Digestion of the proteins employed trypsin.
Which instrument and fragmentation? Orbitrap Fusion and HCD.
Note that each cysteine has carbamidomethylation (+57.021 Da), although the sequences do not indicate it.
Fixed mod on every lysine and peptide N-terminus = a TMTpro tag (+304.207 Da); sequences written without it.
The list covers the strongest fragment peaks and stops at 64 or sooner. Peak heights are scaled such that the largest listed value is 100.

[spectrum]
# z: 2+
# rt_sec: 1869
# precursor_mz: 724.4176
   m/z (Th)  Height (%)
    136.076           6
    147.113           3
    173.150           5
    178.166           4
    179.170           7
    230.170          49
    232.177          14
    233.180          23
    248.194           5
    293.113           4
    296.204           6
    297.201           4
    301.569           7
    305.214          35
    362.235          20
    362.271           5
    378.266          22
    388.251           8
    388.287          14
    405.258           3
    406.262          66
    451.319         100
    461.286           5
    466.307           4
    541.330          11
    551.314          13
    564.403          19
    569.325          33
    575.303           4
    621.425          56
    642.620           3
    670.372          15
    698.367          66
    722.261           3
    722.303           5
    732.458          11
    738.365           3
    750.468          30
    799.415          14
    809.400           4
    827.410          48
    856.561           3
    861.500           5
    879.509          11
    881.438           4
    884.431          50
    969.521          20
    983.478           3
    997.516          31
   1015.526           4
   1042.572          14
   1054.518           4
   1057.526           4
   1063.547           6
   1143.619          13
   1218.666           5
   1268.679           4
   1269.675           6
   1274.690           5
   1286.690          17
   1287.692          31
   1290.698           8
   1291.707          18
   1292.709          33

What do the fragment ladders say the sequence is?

From precursor m/z 724.4176 and charge 2+, the neutral mass comes to 1446.821 Da.

y-ion series, C-terminus onward, starting at 19.018 (water plus a proton):
y1 451.319: +432.301 = K(+304.21)
y2 564.403: +113.084 = L/I
y3 621.425: +57.022 = G
y4 750.468: +129.043 = E
y5 879.509: +129.041 = E
y6 1042.572: +163.063 = Y
The whole peptide (MH+) lies 405.26 above the last y ion, matching T with the terminal +304.21

The b ions, taken from the N-terminus, build up from a proton (1.007):
b1 406.262: +405.255 = T with the terminal +304.21
b2 569.325: +163.063 = Y
b3 698.367: +129.042 = E
b4 827.410: +129.043 = E
b5 884.431: +57.021 = G
b6 997.516: +113.085 = L/I
Remaining mass between the last b ion and MH+ - H2O: 432.30 = K(+304.21)

The peptide TYEEGLK is the match, with a theoretical mass of 1446.822 Da. These steps cannot tell L from I.

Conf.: 0.99
Matched peaks: imm(Y) = 136.076 | internal YE = 293.113 | intact tag = 305.214 | a1 = 378.266 | b1 = 406.262 | y1 = 451.319 | a2 = 541.330 | b2-H2O = 551.314 | y2 = 564.403 | b2 = 569.325 | y3 = 621.425 | a3 = 670.372 | b3 = 698.367 | y4-H2O = 732.458 | y4 = 750.468 | a4 = 799.415 | b4-H2O = 809.400 | b4 = 827.410 | y5-H2O = 861.500 | y5 = 879.509 | b5 = 884.431 | a6 = 969.521 | b6 = 997.516 | y6 = 1042.572